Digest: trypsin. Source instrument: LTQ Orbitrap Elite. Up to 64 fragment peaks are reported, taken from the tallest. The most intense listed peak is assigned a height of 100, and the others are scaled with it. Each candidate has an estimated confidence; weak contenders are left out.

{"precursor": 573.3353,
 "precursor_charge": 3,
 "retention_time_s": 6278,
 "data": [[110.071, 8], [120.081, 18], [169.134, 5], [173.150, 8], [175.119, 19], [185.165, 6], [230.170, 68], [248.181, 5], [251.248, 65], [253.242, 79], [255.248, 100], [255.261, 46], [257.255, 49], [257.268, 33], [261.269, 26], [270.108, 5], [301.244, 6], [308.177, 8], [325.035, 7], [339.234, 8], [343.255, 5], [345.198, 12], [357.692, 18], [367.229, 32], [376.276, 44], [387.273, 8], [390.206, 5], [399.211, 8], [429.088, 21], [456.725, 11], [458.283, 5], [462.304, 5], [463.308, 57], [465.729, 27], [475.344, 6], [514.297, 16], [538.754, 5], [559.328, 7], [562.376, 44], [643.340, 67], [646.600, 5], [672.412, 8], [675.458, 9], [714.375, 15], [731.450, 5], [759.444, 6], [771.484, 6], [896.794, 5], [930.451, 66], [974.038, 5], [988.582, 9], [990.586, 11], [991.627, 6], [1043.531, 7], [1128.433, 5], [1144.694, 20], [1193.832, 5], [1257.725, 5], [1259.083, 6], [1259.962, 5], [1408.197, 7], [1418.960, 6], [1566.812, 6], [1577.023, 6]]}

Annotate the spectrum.
376.276 y1 +K[+229.1629]
463.308 y2 +S
562.376 y3 +V
675.458 y4 +I
367.229 b1 +[+229.1629]-H
514.297 b2 +F
643.340 b3 +E
714.375 b4 +A
357.692 b4²⁺
930.451 b6 +TD
465.729 b6²⁺
1043.531 b7 +I
399.211 b5-H2O²⁺
456.725 b6-H2O²⁺
339.234 a1
110.071 immonium H
120.081 immonium F
230.170 tag ion

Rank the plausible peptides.
[+229.1629]-HFEATDIIVSK[+229.1629], probability 0.99

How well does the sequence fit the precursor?
The deviation from the calculated m/z of 573.3345 is +1.4 ppm.

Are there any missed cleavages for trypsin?
No site was missed.

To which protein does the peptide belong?
Eukaryotic translation initiation factor 5B (A0A3Q2EE39), residues 1159 to 1169 (shared; other genes: 1).